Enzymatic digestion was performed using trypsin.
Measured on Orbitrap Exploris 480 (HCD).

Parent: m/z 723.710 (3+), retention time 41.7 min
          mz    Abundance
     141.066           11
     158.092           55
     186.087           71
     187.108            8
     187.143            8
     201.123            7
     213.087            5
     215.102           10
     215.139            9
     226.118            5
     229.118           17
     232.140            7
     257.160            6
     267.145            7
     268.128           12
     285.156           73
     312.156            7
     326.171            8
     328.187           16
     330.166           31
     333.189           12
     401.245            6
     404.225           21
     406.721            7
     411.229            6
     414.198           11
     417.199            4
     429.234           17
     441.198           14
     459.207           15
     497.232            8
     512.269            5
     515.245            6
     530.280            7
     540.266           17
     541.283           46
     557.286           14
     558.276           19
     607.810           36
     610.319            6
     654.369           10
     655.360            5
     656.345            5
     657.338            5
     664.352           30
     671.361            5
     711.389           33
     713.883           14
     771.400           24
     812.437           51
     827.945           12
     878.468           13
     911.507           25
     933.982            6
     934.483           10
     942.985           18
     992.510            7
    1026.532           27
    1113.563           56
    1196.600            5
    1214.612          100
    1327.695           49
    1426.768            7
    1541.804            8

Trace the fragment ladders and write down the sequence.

Precursor m/z = 723.710, charge = 3+, neutral mass = 2168.108 Da.

With water plus a proton (19.018) as the starting point, the y ladder from the C-terminus reads:
y2 232.140: +213.122 = maybe G + R, or N + V; order not shown
y3 333.189: +101.049 = T
y4 404.225: +71.036 = A
y5 541.283: +137.058 = H
y6 654.369: +113.086 = L/I
y7 711.389: +57.020 = G
y8 812.437: +101.048 = T
y9 911.507: +99.070 = V
y10 1026.532: +115.025 = D
y11 1113.563: +87.031 = S
y12 1214.612: +101.049 = T
y13 1327.695: +113.083 = L/I
y14 1426.768: +99.073 = V
y15 1541.804: +115.036 = D
Step from the last y ion to MH+: 627.31 = a gap of unknown composition

Starting from a proton (1.007), the b series reads from the N-terminus:
b2 186.087: +185.080 = maybe A + N, or G + Q; order not shown
b3 285.156: +99.069 = V
b4 414.198: +129.042 = E
b5 515.245: +101.047 = T

The complement of y 1541.804 lies 113.07 from b 515.245: L/I

Partial sequence: [185.080 Da]VETLDVLTSDVTGLHAT[213.122 Da]. I and L are not distinguished.

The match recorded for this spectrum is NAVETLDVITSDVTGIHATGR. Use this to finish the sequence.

The gap of 185.080 is NA, calculated 185.080.
The gap of 213.122 is GR, calculated 213.123.
The whole peptide comes to 2168.107 Da, against 2168.108 measured.

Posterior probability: 0.99
Labelled peaks: 158.092 [a2+], 186.087 [b2+], 187.108 [DV-CO internal], 187.143 [TL-CO internal], 201.123 [VT internal], 215.102 [DV internal], 215.139 [TL internal], 229.118 [VE internal], 232.140 [y2+], 257.160 [a3+], 267.145 [b3-H2O+], 268.128 [b3-NH3+], 285.156 [b3+], 312.156 [VET-H2O internal], 328.187 [LDV internal], 330.166 [VET internal], 333.189 [y3+], 404.225 [y4+], 406.721 [y8++], 414.198 [b4+], 417.199 [ITSD internal], 429.234 [TLDV internal], 459.207 [ETLD internal], 497.232 [b5-H2O+], 515.245 [b5+], 541.283 [y5+], 557.286 [y11++], 607.810 [y12++], 610.319 [b6-H2O+], 654.369 [y6+], 664.352 [y13++], 711.389 [y7+], 713.883 [y14++], 771.400 [y15++], 812.437 [y8+], 827.945 [y16++], 878.468 [y17++], 911.507 [y9+], 933.982 [y18-H2O++], 934.483 [y18-H2O++ iso1], 942.985 [y18++], 1026.532 [y10+], 1113.563 [y11+], 1196.600 [y12-H2O+], 1214.612 [y12+], 1327.695 [y13+], 1426.768 [y14+], 1541.804 [y15+]